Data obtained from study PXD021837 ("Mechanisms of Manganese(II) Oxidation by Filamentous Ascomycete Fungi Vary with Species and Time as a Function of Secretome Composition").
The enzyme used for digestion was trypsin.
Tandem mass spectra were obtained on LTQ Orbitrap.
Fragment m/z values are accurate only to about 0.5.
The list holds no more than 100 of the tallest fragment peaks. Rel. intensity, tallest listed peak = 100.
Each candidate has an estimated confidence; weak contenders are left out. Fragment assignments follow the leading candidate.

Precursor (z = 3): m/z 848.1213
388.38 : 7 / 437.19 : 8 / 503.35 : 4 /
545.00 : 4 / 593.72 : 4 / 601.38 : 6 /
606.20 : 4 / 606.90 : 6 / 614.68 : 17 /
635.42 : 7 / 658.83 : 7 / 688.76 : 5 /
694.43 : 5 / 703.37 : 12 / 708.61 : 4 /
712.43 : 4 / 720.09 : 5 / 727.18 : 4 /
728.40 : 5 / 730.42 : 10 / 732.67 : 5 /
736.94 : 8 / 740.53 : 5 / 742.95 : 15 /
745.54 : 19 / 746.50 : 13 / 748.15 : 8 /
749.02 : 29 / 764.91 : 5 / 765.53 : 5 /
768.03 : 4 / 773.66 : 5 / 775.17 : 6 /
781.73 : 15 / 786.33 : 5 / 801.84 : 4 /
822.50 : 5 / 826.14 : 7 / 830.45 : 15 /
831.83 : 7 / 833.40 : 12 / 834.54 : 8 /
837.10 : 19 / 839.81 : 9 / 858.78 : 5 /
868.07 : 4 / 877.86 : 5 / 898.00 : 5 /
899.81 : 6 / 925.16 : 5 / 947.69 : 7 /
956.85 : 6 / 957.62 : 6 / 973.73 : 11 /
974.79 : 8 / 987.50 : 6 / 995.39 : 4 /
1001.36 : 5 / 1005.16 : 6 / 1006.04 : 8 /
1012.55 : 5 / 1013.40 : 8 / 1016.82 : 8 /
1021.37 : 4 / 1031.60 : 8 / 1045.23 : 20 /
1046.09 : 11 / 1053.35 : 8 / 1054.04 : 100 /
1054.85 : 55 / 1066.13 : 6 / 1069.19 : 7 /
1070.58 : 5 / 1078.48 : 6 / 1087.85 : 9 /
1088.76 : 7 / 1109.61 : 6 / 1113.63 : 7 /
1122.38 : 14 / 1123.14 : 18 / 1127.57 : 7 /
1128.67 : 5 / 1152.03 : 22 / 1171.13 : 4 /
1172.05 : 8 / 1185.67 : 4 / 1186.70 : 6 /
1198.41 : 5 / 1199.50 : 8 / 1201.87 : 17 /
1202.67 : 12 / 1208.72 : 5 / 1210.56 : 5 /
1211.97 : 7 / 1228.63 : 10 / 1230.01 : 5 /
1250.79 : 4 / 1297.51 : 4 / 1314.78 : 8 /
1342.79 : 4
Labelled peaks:
  1054.04 y18^2
  745.54 y6
  1201.87 y10
  614.68 y5
  781.73 y20^3
  1122.38 y19^2
  1202.67 y10 13C
  973.73 y8
  1228.63 b11
  1087.85 y9
  437.19 b4
  1172.05 y20^2
  1314.78 y11
  974.79 y8 13C
  1088.76 y9 13C
  1127.57 b10
  388.38 y3
  1109.61 b10-H2O
  858.78 y7
  1128.67 b10 13C
Plausible peptides: {"SIVHPS[Formyl]YNSNTLNNDIMLIKLK": "tentative, 50%", "SIVHPSYNS[Formyl]NTLNNDIMLIKLK": "doubtful, 35%", "something unlisted": "doubtful, 15%"}
Same sequence; the site is what is uncertain.
Source protein: Serine protease 1 (PRSS1, P00760) | Precursor neutral mass: 2541.342 Da